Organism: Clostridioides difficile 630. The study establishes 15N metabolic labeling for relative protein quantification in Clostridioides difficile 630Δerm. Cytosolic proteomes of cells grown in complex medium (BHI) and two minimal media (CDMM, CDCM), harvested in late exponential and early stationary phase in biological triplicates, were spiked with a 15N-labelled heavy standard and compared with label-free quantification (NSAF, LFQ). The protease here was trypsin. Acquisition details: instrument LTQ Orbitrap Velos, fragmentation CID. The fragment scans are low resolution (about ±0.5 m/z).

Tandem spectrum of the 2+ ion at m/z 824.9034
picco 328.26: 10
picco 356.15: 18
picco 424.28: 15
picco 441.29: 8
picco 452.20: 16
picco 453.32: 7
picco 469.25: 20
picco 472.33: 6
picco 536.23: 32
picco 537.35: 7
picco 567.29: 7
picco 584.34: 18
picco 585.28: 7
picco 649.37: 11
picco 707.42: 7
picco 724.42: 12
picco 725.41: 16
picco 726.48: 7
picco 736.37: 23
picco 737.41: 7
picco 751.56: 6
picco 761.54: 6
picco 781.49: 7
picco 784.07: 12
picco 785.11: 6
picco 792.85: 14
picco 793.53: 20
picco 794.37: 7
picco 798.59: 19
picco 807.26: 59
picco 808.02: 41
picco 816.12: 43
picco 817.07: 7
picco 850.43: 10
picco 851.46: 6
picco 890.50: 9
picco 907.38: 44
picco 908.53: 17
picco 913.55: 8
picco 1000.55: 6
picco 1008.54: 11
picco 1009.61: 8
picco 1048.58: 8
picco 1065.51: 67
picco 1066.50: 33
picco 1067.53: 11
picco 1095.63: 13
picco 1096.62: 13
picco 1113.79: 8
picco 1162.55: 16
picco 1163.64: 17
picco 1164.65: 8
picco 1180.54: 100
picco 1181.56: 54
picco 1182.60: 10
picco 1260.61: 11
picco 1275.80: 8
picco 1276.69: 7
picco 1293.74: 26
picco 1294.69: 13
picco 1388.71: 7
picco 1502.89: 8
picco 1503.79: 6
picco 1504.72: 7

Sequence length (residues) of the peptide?
16 residues in total.

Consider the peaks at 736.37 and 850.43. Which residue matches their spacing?
Delta = 114.06; match: asparagine (N) (residue mass 114.04).

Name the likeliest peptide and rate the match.
AGNLIDGTGNSIM[+15.9949]QNK [almost certain, 99%]

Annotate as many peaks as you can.
a4 at 328.26; b4 at 356.15; a5 at 441.29; b5-NH3 at 452.20; b5 at 469.25; y4 at 536.23; y4 M+1 at 537.35; b6-NH3 at 567.29; b6 at 584.34; b6 M+1 at 585.28; y5 at 649.37; b8-H2O at 724.42; b8-NH3 at 725.41; b8-NH3 M+1 at 726.48; y6 at 736.37; y6 M+1 at 737.41; b9-H2O at 781.49; precursor-H2O++ at 816.12; y7 at 850.43; y7 M+1 at 851.46; y8-NH3 at 890.50; y8 at 907.38; y8 M+1 at 908.53; b10 at 913.55; b11 at 1000.55; y9 at 1008.54; y9 M+1 at 1009.61; y10 at 1065.51; y10 M+1 at 1066.50; b12-H2O at 1095.63; y11-H2O at 1162.55; y11 at 1180.54; y11 M+1 at 1181.56; b13 at 1260.61; y12 at 1293.74; y12 M+1 at 1294.69

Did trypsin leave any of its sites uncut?
No site was missed.

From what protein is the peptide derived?
Amidohydrolase (CD630_16120, Q186G7), residues 8 to 23.

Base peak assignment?
At m/z 1180.54 the ion is y11, which denotes the last 11 residues (DGTGNSIMQNK), charge 1+.